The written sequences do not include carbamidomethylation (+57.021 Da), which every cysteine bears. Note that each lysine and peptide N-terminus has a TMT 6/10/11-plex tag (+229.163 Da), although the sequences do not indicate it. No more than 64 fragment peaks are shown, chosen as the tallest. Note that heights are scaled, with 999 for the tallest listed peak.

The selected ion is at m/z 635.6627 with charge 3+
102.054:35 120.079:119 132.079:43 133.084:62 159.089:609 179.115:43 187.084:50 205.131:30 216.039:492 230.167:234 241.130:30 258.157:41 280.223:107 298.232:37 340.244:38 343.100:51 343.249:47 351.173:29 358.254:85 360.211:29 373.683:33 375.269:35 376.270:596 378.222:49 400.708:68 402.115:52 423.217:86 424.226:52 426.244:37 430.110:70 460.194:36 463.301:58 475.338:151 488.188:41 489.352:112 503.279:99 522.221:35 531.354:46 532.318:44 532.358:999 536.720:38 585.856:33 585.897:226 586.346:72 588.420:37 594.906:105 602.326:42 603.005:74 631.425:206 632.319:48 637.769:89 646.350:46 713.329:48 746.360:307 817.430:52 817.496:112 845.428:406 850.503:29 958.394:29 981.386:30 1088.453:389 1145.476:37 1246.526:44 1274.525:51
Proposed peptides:
* LCENVY[+79.9663]WVGVK [0.99]
Theoretical neutral mass: 1903.9673 Da; Mass error: -0.5 ppm; Matched intensity: 67%; Protein match: Flavo-diiron protein FprA1 (fprA1, Q97K92)
Assignments:
102.054 35 imm. E
120.079 119 ?
132.079 43 ?
133.084 62 ?
159.089 609 imm. W
179.115 43 ?
187.084 50 ?
205.131 30 ?
216.039 492 imm. Y(ph)
230.167 234 intact tag
241.130 30 ?
258.157 41 ?
280.223 107 ?
298.232 37 ?
340.244 38 ?
343.100 51 int(VY[+79.9663])
343.249 47 b1
351.173 29 ?
358.254 85 ?
360.211 29 ?
373.683 33 ?
375.269 35 ?
376.270 596 y1
378.222 49 ?
400.708 68 ?
402.115 52 int(Y[+79.9663]W-CO)
423.217 86 ?
424.226 52 ?
426.244 37 ?
430.110 70 int(Y[+79.9663]W)
460.194 36 ?
463.301 58 ?
475.338 151 y2
488.188 41 ?
489.352 112 ?
503.279 99 b2
522.221 35 ?
531.354 46 ?
532.318 44 ?
532.358 999 y3
536.720 38 ?
585.856 33 ?
585.897 226 ?
586.346 72 ?
588.420 37 ?
594.906 105 ?
602.326 42 ?
603.005 74 ?
631.425 206 y4
632.319 48 b3
637.769 89 ?
646.350 46 ?
713.329 48 ?
746.360 307 b4
817.430 52 a5
817.496 112 y5
845.428 406 b5
850.503 29 ?
958.394 29 ?
981.386 30 ?
1088.453 389 b6
1145.476 37 ?
1246.526 44 ?
1274.525 51 b7

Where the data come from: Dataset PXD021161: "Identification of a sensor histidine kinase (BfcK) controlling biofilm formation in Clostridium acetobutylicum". Sample source (organism): Clostridium acetobutylicum. The proteins underwent trypsin digestion. Measured on Q Exactive (HCD).